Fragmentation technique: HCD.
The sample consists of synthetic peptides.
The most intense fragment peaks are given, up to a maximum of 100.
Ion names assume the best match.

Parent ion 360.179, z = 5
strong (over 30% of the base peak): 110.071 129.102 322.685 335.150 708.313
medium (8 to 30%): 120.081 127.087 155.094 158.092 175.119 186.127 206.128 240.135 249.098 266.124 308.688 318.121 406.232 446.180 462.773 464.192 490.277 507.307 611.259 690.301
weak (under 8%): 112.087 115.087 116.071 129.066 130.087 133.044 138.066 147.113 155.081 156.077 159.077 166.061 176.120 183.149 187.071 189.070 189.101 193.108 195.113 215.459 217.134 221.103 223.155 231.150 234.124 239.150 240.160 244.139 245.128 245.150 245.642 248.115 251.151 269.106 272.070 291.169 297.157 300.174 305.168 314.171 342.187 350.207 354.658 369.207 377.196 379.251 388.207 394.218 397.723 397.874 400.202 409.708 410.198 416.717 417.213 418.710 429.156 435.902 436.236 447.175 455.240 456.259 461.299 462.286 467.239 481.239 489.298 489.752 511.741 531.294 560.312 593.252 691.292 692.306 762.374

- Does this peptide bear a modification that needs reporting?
  Yes, report carbamidomethylation on C13.

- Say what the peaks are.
  175.12  y1
335.15  y2
464.19  y3
611.26  y4
708.31  y5
354.66  y5^2+
418.71  y6^2+
511.74  y8^2+
266.12  b2
394.22  b3
507.31  b4
322.69  b5^2+
215.46  b5^3+
388.21  b6^2+
416.72  b7^2+
481.24  b8^2+
158.09  y1-NH3
318.12  y2-NH3
446.18  y3-H2O
593.25  y4-H2O
690.30  y5-H2O
691.29  y5-NH3
409.71  y6-H2O^2+
410.20  y6-NH3^2+
248.12  b2-H2O
249.10  b2-NH3
377.20  b3-NH3
189.10  b3-NH3^2+
489.30  b4-H2O
490.28  b4-NH3
245.15  b4-H2O^2+
245.64  b4-NH3^2+
314.17  b5-NH3^2+
159.08  internal-GE-CO
187.07  internal-GE
189.07  internal-MG
217.13  internal-PF-CO
223.16  internal-IH-CO
245.13  internal-PF
251.15  internal-IH
269.11  internal-HM
110.07  Imm-H
112.09  Imm-R-NH3
120.08  Imm-F
133.04  Imm-C(cam)

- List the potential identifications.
  HQKIHMGEKPFEC(cam)R
P(correct): 99%